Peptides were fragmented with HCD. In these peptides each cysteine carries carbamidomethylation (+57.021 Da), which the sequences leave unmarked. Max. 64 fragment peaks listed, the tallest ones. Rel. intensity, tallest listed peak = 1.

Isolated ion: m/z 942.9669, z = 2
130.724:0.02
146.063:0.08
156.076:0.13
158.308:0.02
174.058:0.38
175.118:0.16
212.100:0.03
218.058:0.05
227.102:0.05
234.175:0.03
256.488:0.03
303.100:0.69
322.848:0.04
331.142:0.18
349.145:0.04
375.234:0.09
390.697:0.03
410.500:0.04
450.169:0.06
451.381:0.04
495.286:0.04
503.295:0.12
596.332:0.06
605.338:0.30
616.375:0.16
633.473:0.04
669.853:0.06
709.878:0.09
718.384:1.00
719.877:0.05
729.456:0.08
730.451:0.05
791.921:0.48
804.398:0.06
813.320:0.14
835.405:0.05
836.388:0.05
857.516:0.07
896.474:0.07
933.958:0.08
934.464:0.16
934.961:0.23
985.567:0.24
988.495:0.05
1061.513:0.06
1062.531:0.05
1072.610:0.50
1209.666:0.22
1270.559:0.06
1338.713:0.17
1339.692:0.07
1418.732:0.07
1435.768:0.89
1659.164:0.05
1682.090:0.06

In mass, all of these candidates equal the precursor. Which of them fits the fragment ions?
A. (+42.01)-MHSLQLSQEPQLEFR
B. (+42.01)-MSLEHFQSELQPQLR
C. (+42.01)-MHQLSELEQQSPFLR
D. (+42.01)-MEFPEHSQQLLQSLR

D, i.e. (+42.01)-MEFPEHSQQLLQSLR. Series b and y, matched ions: 2 for A, 2 for B, 2 for C and 19 for D.

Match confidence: 99%
Assignments: y(1) at 175.118; y(3) at 375.234; y(4) at 503.295; y(5) at 616.375; y(6) at 729.456; y(7) at 857.516; y(8) at 985.567; y(9) at 1072.610; y(10) at 1209.666; y(10)++ at 605.338; y(11) at 1338.713; y(11)++ at 669.853; y(12) at 1435.768; y(12)++ at 718.384; y(13)++ at 791.921; b(1) at 174.058; b(2) at 303.100; b(3) at 450.169; b(6) at 813.320; y(10)-H2O++ at 596.332; y(12)-NH3 at 1418.732; y(12)-NH3++ at 709.878; a(1) at 146.063; precursor-H2O++ at 933.958; precursor-NH3++ at 934.464; internal PE at 227.102; precursor-NH3++ M+1 at 934.961